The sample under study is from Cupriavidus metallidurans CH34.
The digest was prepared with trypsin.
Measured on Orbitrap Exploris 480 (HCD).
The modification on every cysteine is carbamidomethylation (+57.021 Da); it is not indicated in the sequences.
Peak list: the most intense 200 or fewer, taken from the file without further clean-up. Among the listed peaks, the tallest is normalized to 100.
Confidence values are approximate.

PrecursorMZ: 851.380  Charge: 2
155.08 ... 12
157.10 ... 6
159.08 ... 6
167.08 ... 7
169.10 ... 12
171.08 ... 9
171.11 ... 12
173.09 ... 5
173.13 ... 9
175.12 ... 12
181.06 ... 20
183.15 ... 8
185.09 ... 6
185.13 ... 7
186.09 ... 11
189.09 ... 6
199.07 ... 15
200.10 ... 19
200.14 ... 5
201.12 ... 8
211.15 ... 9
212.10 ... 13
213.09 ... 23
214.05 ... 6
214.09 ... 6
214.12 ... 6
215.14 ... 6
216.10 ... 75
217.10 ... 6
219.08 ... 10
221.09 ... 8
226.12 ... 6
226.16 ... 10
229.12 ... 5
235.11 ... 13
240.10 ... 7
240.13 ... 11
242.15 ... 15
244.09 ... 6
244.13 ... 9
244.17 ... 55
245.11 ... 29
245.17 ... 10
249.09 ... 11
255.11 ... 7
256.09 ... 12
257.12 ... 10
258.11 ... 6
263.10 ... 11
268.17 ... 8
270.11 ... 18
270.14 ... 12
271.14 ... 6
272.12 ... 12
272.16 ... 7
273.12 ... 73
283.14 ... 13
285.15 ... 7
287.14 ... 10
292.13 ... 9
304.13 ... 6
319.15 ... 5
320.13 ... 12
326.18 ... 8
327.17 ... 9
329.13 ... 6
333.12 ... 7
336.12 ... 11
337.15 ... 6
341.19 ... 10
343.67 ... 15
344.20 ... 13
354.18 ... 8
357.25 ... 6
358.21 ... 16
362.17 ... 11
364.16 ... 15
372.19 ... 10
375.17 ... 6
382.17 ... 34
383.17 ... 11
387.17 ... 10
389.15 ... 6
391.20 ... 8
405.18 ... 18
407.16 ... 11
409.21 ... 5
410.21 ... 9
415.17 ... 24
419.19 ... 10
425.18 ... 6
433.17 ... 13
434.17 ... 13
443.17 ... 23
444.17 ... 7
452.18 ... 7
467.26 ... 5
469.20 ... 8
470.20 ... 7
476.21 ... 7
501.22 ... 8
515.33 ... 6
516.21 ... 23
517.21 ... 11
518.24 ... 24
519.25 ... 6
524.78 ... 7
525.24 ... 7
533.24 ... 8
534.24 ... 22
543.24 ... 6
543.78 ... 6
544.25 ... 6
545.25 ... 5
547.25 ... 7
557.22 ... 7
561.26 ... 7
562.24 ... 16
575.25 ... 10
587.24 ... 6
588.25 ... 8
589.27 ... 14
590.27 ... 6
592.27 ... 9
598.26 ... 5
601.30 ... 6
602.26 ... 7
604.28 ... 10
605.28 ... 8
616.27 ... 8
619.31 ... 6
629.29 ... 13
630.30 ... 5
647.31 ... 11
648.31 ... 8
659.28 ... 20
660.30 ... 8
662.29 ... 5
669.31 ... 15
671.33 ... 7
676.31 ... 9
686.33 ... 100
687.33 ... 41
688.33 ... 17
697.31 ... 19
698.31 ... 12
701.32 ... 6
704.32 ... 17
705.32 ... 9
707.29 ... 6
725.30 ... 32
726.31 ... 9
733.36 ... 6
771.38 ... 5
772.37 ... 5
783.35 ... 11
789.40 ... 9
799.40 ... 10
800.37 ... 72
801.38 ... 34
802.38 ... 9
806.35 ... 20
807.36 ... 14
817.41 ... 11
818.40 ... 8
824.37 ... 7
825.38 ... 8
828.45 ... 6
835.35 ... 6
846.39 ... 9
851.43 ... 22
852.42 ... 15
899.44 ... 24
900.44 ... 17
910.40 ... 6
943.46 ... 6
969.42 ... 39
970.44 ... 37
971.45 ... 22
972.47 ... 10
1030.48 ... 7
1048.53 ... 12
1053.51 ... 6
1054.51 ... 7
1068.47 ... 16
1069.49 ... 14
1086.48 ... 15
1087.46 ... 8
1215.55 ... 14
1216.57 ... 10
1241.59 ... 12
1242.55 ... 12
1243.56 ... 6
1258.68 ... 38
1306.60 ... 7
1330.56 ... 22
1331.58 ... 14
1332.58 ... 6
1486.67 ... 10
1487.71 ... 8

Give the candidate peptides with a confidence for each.
SQGVDFVYFGGYHPE
Match confidence: almost certain

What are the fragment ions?
199.07,b2-NH3
216.10,b2
217.10,b2 isotope
245.11,y2
255.11,b3-H2O
256.09,b3-NH3
272.12,int GVD
273.12,b3
285.15,int QGV
344.20,a4
354.18,b4-H2O
362.17,int VDF
364.16,y3-H2O
372.19,b4
382.17,y3
410.21,int FVY
419.19,int GVDF
425.18,int YFGG
469.20,b5-H2O
470.20,b5-NH3
602.26,y5
616.27,b6-H2O
659.28,y6
733.36,b7
806.35,y7
807.36,y7 isotope
969.42,y8
1068.47,y9
1215.55,y10
1330.56,y11
1486.67,y13

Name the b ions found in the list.
b2, b3, b4 and b7.

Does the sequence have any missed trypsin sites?
It has none.

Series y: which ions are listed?
y2, y3, y5, y6, y7, y8, y9, y10, y11 and y13.

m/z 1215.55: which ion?
You are looking at y10 at m/z 1215.55, which corresponds to the last 10 residues (FVYFGGYHPE), charge 1+.